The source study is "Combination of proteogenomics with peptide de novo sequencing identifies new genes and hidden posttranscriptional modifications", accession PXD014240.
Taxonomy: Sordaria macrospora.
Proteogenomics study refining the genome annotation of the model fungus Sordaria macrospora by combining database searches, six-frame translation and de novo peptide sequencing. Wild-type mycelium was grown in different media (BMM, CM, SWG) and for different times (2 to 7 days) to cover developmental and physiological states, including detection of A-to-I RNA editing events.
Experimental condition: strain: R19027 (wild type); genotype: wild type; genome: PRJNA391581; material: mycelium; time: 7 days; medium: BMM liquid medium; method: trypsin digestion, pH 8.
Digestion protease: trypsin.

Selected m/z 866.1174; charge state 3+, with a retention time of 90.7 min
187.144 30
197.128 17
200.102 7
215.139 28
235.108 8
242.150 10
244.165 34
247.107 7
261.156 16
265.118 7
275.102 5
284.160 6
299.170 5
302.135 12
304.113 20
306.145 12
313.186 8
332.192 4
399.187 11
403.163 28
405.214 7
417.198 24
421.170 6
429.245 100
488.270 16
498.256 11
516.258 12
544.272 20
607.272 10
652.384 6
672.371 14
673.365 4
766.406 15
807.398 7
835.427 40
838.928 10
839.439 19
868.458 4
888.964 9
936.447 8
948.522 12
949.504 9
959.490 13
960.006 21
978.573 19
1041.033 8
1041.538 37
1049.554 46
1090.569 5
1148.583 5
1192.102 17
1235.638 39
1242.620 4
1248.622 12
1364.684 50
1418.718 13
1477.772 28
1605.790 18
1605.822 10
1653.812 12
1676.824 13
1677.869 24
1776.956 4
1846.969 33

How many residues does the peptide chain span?
Number of residues: 24.

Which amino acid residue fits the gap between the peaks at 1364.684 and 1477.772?
The two peaks differ by 113.088; this matches leucine or isoleucine (L/I), residue mass 113.084.

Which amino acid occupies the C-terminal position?
Lysine, i.e. K.

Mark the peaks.
* 187.144 = a(2)
* 197.128 = b(2)-18
* 200.102 = AQ internal
* 215.139 = b(2)
* 235.108 = YA internal
* 242.150 = QL internal
* 261.156 = y(3)
* 284.160 = b(3)-18
* 299.170 = VAQ internal
* 302.135 = SDV internal
* 304.113 = TSD internal
* 306.145 = YAA internal
* 313.186 = AQL internal
* 332.192 = y(4)
* 399.187 = b(4)-18
* 405.214 = VYAA internal
* 417.198 = b(4)
* 429.245 = y(5)
* 498.256 = b(5)-18
* 544.272 = y(6)
* 672.371 = y(7)
* 835.427 = y(8)
* 838.928 = y(15)(2+)
* 948.522 = y(9)
* 1041.033 = y(19)(2+)
* 1049.554 = y(10)
* 1090.569 = y(20)(2+)
* 1235.638 = y(11)
* 1364.684 = y(12)
* 1477.772 = y(13)
* 1605.822 = y(14)
* 1846.969 = y(17)

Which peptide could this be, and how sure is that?
LTSDVYAAVAQLEWTIYKDPAGGK, probability 99%

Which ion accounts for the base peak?
The peak at m/z 429.245 is y(5): the last 5 residues (PAGGK), charge 1+.

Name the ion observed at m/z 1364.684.
That peak, m/z 1364.684, is y(12): the last 12 residues (EWTIYKDPAGGK), charge 1+.

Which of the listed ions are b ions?
b2 and b4.

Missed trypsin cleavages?
1; cleavage was missed after K18.